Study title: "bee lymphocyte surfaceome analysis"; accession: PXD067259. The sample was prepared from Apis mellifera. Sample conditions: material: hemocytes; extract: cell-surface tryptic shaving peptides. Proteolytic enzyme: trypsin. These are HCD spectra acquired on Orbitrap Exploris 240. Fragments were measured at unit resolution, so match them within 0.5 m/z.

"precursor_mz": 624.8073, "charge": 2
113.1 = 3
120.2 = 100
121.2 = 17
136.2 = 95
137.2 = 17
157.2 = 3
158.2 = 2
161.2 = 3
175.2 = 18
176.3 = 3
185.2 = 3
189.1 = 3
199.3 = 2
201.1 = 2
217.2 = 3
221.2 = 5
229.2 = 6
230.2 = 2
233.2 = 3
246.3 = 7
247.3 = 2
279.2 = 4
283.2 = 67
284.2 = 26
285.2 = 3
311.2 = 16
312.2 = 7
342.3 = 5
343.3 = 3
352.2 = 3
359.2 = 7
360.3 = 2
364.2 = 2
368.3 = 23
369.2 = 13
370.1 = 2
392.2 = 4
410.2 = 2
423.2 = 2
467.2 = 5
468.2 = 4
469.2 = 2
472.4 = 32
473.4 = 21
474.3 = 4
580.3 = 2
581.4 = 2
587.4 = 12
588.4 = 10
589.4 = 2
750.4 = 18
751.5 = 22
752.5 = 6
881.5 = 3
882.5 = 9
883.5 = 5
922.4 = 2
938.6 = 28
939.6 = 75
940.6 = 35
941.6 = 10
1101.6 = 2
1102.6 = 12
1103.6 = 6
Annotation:
- 175.2: y1
- 246.3: y2
- 359.2: y3
- 472.4: y4
- 587.4: y5
- 750.4: y6
- 881.5: y7
- 938.6: y8
- 1101.6: y9
- 311.2: b2
- 368.3: b3
- 157.2: y1-H2O
- 229.2: y2-NH3
- 342.3: y3-NH3
- 283.2: a2
- 136.2: imm(Y)
- 360.3: y3 isotope
Call: FYGMYDILAR, 99%
Mods: none
Molecular formula: C59H85N13O15S
Calculated monoisotopic mass: 1247.6009 Da
Precursor mass error: -0.7 ppm
Bond coverage: 9 of 9
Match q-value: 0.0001
Organism: Apis mellifera
Measured neutral mass: 1247.600 Da
Order not shown by the fragments: none